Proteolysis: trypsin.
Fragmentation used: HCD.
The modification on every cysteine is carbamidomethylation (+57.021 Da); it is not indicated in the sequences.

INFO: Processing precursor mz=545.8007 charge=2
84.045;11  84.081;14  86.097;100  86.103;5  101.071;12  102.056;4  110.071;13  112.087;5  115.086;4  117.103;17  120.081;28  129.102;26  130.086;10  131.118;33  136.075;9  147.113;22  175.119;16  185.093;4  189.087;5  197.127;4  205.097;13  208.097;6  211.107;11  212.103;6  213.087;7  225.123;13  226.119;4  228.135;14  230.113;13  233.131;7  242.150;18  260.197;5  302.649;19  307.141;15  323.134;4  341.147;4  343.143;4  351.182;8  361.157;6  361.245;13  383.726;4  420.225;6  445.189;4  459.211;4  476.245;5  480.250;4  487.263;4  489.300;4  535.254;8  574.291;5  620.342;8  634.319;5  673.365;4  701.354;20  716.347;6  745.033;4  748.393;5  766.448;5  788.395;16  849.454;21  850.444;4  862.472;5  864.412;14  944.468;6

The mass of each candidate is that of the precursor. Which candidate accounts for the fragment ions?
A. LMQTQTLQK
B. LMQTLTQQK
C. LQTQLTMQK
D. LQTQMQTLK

It is D, LQTQMQTLK.

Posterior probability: 99%
Assigned peaks:
84.045  imm(Q-NH3)
84.081  imm(K-NH3)
86.097  imm(L/I)
101.071  imm(Q)
129.102  y1-H2O
130.086  y1-NH3
147.113  y1
225.123  b2-NH3
242.150  b2
260.197  y2
343.143  internal TQM-H2O
361.157  internal TQM
361.245  y3
480.250  y8-H2O^2
489.300  y4
620.342  y5
748.393  y6
849.454  y7
944.468  b8
Apparently also in the isolation window: VQTEVDLCK, 2+, precursor 546.28. Ions: b2 228.135, y2 307.141, y3 420.225, y4 535.254, y5 634.319, y7 864.412